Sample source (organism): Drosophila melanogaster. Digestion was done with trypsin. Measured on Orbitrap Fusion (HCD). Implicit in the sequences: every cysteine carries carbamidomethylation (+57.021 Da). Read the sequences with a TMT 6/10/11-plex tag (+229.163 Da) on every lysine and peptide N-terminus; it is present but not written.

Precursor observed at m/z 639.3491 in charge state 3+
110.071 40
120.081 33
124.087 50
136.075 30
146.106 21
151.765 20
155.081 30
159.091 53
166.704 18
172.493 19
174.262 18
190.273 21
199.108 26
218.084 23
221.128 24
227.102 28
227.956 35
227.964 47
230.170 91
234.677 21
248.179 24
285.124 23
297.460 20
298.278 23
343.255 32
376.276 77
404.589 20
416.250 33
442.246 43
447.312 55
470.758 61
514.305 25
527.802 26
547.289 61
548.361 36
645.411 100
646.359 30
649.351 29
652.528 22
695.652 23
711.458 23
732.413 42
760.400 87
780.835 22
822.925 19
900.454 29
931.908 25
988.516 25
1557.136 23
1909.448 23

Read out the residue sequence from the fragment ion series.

Taking the precursor at m/z 639.3491 with its charge of 3+, we get a neutral mass of 1915.025 Da.

y-ion ladder, read starting at the C-terminus, from H2O plus a proton (19.018):
y1 376.276: +357.258 = K(+229.16)
y2 447.312: +71.036 = A
y3 548.361: +101.049 = T
y4 645.411: +97.050 = P
From: last y ion; to: whole peptide (MH+); difference: 1270.62 = a gap of unknown composition

For the b series, read from the N-terminus and start from a proton (1.007):
b1 416.250: +415.243 = W with the terminal +229.16
b2 547.289: +131.039 = M
b3 646.359: +99.070 = V
b4 760.400: +114.041 = N
b6 988.516: +228.116 = a gap, perhaps D + L/I, or E + V

The complement of y 645.411 lies 283.11 from b 988.516: a gap, perhaps P + W

What the steps support is WMVN(228.116 Da)(283.11 Da)PTAK; they leave the rest open.

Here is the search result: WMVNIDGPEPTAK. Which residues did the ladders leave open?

The gap of 228.116 is ID, calculated 228.111.
The gap of 283.11 is GPE, calculated 283.117.
The whole peptide comes to 1915.028 Da, against 1915.025 measured.

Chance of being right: 99%
Annotation: imm. W 159.091; whole tag 230.170; y1 376.276; b1 416.250; y2 447.312; b2 547.289; y3 548.361; y4 645.411; b3 646.359; b4 760.400; b6 988.516